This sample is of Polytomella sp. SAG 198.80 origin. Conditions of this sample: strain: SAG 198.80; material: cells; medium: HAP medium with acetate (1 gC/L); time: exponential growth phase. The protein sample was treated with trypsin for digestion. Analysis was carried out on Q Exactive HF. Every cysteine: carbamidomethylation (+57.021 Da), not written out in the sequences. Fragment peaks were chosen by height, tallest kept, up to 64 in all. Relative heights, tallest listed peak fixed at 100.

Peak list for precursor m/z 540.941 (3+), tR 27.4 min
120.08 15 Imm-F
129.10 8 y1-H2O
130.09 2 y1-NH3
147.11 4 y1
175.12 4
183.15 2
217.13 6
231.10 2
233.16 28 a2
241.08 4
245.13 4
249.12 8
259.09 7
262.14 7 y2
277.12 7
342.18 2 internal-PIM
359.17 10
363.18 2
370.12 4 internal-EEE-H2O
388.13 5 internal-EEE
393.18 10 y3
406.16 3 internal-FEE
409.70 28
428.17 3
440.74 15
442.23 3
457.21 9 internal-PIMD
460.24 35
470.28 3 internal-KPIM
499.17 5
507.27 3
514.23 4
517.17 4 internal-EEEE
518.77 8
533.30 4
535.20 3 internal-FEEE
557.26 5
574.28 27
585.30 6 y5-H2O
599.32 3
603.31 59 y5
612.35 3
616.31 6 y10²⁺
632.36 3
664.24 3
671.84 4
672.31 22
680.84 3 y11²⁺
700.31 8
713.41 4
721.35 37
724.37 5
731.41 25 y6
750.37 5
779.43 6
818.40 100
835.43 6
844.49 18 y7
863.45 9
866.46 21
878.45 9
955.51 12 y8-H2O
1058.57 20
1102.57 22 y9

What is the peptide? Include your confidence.
IFEEEEIKPIMDK
Estimated probability: 0.99
Other candidates: none

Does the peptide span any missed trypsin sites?
Zero.

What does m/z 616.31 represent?
m/z 616.31 is identified as y10²⁺, representing the last 10 residues (EEEIKPIMDK), charge 2+.

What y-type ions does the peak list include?
y1, y2, y3, y5, y6, y7, y9, y10 and y11.

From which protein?
Proteasome subunit alpha type (PPAR00522_LOCUS1130, A0A7S0YDQ4, Polytomella parva), residues 229 to 241.